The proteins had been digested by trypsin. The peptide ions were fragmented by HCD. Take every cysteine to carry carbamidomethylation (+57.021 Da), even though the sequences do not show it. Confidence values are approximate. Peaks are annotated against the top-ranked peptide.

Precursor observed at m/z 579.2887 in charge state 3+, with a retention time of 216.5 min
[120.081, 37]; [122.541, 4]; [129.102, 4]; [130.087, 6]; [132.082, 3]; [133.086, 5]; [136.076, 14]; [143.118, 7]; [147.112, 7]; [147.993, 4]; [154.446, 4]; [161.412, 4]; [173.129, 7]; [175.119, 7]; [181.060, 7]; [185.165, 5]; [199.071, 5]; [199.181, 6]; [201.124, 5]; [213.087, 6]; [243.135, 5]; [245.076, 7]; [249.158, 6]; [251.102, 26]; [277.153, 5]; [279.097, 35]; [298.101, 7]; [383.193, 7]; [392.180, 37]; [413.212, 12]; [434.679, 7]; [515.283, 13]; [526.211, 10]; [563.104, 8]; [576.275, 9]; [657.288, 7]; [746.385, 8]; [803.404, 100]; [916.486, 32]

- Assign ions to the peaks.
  {"y1": 147.112, "y3": 413.212, "y4": 576.275, "y6": 746.385, "y7": 803.404, "y8": 916.486, "y9(2+)": 515.283, "b2": 245.076, "y1-H2O": 129.102, "y1-NH3": 130.087, "b3-H2O": 298.101, "b5-H2O": 526.211, "int(YL-CO)": 249.158, "int(DY-CO)": 251.102, "int(YL)": 277.153, "int(DY)": 279.097, "int(LDY)": 392.180, "imm Y": 136.076}

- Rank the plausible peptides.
  EDALDYLIGGLYHEK
Certainty: 0.99

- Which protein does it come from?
  WD repeat-containing protein 89 (WDR89, Q96FK6), residues 271 to 285.

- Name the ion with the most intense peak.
  That's y7 at m/z 803.404, in other words the last 7 residues (GGLYHEK), charge 1+.